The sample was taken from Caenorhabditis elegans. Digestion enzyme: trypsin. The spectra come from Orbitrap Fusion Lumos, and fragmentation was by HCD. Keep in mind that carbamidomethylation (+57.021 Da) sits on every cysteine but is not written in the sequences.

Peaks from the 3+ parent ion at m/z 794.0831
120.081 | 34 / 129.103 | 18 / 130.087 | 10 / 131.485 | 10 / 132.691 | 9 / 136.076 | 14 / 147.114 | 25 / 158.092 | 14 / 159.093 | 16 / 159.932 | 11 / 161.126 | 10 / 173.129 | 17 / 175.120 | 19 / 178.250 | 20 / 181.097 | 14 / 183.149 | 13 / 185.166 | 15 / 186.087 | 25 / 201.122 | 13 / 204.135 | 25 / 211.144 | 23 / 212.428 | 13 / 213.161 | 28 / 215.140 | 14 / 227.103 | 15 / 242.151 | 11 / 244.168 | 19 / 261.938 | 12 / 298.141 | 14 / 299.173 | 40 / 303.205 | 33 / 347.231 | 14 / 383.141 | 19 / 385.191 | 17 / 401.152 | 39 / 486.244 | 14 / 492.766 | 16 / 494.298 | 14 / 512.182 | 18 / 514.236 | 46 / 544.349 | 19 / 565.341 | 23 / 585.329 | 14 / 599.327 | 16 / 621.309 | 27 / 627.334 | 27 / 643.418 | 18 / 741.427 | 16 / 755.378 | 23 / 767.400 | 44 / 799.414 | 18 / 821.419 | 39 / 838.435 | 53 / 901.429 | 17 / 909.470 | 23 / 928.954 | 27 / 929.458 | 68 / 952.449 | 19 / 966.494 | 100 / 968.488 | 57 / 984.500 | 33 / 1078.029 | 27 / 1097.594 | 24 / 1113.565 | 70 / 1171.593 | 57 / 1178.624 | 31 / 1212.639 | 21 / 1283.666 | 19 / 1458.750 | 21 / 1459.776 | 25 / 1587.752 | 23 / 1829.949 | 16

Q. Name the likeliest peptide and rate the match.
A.
#1 NALATGVVEEIAVFGAASDAFSLK (99%)

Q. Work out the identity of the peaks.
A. y(10) = 966.494, y(11) = 1113.565, y(8) = 838.435, y(7) = 767.400, b(3) = 299.173, y(8)-17 = 821.419, immonium F = 120.081, b(10) = 984.500, y(1) = 147.114, b(2) = 186.087, b(11) = 1097.594, y(5) = 565.341, y(9) = 909.470, y(12) = 1212.639, y(13) = 1283.666, y(1)-18 = 129.103, a(2) = 158.092, y(3) = 347.231, y(4) = 494.298, y(1)-17 = 130.087

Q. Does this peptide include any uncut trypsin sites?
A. Zero missed sites.